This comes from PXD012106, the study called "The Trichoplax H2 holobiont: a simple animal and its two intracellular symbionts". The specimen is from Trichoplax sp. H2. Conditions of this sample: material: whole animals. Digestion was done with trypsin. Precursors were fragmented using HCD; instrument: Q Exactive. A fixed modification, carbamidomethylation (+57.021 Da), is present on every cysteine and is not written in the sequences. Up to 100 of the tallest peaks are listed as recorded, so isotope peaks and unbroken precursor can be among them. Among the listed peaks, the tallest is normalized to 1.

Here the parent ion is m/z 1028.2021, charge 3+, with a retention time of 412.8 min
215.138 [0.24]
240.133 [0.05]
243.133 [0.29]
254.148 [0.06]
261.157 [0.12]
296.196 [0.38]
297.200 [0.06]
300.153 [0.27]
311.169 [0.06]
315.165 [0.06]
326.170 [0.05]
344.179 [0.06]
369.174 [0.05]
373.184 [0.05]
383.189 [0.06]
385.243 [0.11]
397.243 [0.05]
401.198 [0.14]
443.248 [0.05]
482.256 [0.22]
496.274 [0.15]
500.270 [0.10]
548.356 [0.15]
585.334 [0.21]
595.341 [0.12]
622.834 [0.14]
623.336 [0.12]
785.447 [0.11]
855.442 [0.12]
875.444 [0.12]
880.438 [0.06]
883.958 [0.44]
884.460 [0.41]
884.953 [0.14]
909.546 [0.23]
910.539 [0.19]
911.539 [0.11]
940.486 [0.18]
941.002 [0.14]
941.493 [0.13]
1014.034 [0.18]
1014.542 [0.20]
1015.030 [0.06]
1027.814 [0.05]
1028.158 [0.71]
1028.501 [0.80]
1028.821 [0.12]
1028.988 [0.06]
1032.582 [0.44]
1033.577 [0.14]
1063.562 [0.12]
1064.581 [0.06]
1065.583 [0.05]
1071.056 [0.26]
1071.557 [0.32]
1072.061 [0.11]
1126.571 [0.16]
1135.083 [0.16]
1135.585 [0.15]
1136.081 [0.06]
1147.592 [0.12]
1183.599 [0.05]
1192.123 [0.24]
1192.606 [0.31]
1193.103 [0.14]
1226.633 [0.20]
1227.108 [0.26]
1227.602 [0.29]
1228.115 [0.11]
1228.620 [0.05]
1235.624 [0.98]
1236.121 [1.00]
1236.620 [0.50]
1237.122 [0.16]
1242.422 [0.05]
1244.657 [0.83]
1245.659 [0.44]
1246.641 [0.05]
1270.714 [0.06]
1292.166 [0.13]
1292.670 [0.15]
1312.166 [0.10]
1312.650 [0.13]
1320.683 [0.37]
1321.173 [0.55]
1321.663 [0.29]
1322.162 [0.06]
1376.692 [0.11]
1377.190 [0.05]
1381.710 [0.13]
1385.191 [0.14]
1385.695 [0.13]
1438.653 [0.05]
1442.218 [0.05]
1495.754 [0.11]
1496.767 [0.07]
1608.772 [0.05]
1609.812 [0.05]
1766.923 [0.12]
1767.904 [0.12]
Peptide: VTLEGISNQNFIGTINHPN[+0.9840]GNIAEFLLR (prob. 99%)
Modifications: deamidation on N19 | Theoretical neutral mass: 3081.5883 Da | Precursor error: -1.3 ppm | Matched intensity: 68% | Bonds covered: 17 of 27 | Protein match: Staphylococcal nuclease domain-containing protein 1 (TRIADDRAFT_49990, B3RRQ5) | Protein positions: 225-252 | Stretches of unproven order: V1-L3, T14-I15, G20-E24, F25-R28
Ion assignments: 215.138 (int(TL)); 243.133 (int(LE)); 261.157 (int(FI)); 296.196 (b3-H2O); 297.200 (b3-H2O+i); 300.153 (int(LEG)); 315.165 (int(ISN)); 326.170 (int(TLE-H2O)); 344.179 (int(TLE)); 385.243 (int(IGTI)); 401.198 (int(TLEG)); 443.248 (b4); 482.256 (b5-H2O); 500.270 (b5); 548.356 (y4); 595.341 (b6-H2O); 622.834 (y11(2+)); 623.336 (y11(2+)+i); 855.442 (y15(2+)); 875.444 (y16-NH3(2+)); 883.958 (y16(2+)); 884.460 (y16(2+)+i); 940.486 (y17(2+)); 1014.034 (y18(2+)); 1014.542 (y18(2+)+i); 1032.582 (y9); 1033.577 (y9+i); 1071.056 (y19(2+)); 1071.557 (y19(2+)+i); 1072.061 (y19(2+)+2i); 1126.571 (y20-NH3(2+)); 1135.083 (y20(2+)); 1135.585 (y20(2+)+i); 1136.081 (y20(2+)+2i); 1147.592 (y10); 1183.599 (y21-NH3(2+)); 1192.123 (y21(2+)); 1226.633 (y11-H2O); 1227.108 (y22-NH3(2+)); 1227.602 (y22-NH3(2+)+i); 1235.624 (y22(2+)); 1236.121 (y22(2+)+i); 1236.620 (y22(2+)+2i); 1237.122 (y22(2+)+3i); 1244.657 (y11); 1245.659 (y11+i); 1292.166 (y23(2+)); 1292.670 (y23(2+)+i); 1312.166 (y24-NH3(2+)); 1320.683 (y24(2+)); 1376.692 (y25-NH3(2+)); 1377.190 (y25-NH3(2+)+i); 1381.710 (y12); 1385.191 (y25(2+)); 1385.695 (y25(2+)+i); 1495.754 (y13); 1496.767 (y13+i); 1766.923 (y16)